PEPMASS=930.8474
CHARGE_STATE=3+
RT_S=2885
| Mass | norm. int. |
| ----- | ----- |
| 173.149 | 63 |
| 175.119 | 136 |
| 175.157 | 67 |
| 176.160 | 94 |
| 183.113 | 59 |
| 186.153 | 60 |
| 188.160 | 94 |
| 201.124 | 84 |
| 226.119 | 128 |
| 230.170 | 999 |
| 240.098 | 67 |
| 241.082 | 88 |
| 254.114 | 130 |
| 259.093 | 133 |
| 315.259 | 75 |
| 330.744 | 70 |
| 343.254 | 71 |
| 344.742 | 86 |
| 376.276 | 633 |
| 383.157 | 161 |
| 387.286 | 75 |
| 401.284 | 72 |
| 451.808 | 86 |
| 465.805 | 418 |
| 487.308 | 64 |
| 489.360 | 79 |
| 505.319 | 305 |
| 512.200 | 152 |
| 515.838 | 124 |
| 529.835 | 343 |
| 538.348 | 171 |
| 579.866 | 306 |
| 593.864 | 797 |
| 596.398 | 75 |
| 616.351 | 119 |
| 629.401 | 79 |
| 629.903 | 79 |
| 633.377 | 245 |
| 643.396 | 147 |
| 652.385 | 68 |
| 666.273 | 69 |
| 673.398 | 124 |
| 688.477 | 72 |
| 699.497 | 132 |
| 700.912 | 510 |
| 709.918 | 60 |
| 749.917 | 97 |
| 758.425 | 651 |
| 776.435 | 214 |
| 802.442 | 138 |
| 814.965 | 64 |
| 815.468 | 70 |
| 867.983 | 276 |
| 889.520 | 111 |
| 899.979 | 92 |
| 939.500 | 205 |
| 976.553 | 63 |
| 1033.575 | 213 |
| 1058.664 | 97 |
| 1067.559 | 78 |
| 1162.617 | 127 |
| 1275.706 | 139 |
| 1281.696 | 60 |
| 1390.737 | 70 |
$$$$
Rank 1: (+229.16)-TK(+229.16)LEQQVDDLEGSLE(+14.02)QEK(+229.16)
Conf.: 90%
PTMs: a TMT 6/10/11-plex tag on the N-terminus, a TMT 6/10/11-plex tag on K2, methylation on E15 and a TMT 6/10/11-plex tag on K18
Intensity explained: 63%
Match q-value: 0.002
Stretches of unproven order: T1-K2
Identified fragments: 183.113 internal SL-H2O | 201.124 internal SL | 230.170 whole tag | 344.742 b2++ | 376.276 y1+ | 401.284 b3++ | 465.805 b4++ | 487.308 y2-H2O+ | 505.319 y2+ | 529.835 b5++ | 593.864 b6++ | 616.351 y3-NH3+ | 633.377 y3+ | 643.396 b7++ | 688.477 b2+ | 700.912 b8++ | 749.917 b9-NH3++ | 758.425 b9++ | 776.435 y4+ | 814.965 b10++ | 815.468 b10++ 13C | 889.520 y5+ | 976.553 y6+ | 1033.575 y7+ | 1058.664 b5+ | 1162.617 y8+ | 1275.706 y9+ | 1390.737 y10+

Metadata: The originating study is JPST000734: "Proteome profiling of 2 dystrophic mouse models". Sample origin: Mus musculus. Sample details: strain: C57BL/6 background; material: tibialis anterior muscle; health: mixed: healthy and Duchenne muscular dystrophy models; time: 16 weeks of age; multiplexed genotypes: wild type, mdx, mdx52 (3 mice each); fraction: IEF fraction 30. Digest: trypsin. Instrument and fragmentation method: Q Exactive, HCD.